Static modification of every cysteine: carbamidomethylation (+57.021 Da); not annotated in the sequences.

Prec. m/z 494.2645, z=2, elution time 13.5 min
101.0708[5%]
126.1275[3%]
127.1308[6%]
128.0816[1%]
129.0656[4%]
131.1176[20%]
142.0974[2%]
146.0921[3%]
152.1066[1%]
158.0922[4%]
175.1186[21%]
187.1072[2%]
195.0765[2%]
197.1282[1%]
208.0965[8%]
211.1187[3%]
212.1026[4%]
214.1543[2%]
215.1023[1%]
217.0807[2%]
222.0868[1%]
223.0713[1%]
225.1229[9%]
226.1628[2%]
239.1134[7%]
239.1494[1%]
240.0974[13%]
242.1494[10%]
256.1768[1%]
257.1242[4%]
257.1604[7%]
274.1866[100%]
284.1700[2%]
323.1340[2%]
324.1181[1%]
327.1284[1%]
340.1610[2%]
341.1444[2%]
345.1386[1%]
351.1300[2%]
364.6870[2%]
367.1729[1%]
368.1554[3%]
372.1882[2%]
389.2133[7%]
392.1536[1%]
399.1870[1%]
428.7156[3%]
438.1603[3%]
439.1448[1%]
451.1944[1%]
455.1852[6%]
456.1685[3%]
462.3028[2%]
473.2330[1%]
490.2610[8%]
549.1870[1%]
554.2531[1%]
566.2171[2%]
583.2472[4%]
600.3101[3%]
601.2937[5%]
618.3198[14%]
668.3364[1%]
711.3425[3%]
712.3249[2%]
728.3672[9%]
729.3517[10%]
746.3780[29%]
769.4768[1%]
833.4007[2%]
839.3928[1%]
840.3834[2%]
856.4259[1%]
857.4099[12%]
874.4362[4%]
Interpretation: LQQQTDVR, probability 99%
Mods: none; Molecular formula: C40H70N14O15; Calculated mass: 986.5145 Da; Error: -0.1 ppm; Share of listed intensity explained: 67%; Bonds covered: 7 of 7; Protein: DegT/DnrJ/EryC1/StrS family aminotransferase (KCV87_03975, A0A1U9Y7R9); Protein positions: 252-259; Taxon: Actinosynnema pretiosum; Neutral mass: 986.514 Da; Order not shown by the fragments: none
Peaks accounted for: 274.1866 y2+ | 746.3780 y6+ | 175.1186 y1+ | 618.3198 y5+ | 857.4099 y7-NH3+ | 729.3517 y6-NH3+ | 242.1494 b2+ | 728.3672 y6-H2O+ | 225.1229 b2-NH3+ | 490.2610 y4+ | 257.1604 y2-NH3+ | 389.2133 y3+ | 601.2937 y5-NH3+ | 101.0708 imm(Q) | 257.1242 int. QQ | 158.0922 y1-NH3+ | 874.4362 y7+ | 600.3101 y5-H2O+ | 428.7156 y7-H2O++ | 372.1882 y3-NH3+ | 214.1543 a2+ | 364.6870 y6-H2O++ | 187.1072 int. DV-CO | 217.0807 int. TD | 327.1284 int. QTD-H2O | 473.2330 y4-NH3+ | 345.1386 int. QTD | 215.1023 int. DV | 256.1768 y2-H2O+ | 856.4259 y7-H2O+

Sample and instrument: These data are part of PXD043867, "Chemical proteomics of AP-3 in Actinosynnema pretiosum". Sample from Actinosynnema pretiosum. Recorded for this sample: strain: ATCC 31280; material: mycelium cell lysate; genotype: wild type; extract: photoaffinity probe pull-down, streptavidin enrichment; tmt mix: dead-YNE control probe (126) and QG-YNE AP-3 probe (127). Digestion protease: trypsin. Instrument: Orbitrap Fusion Lumos; fragmentation: HCD.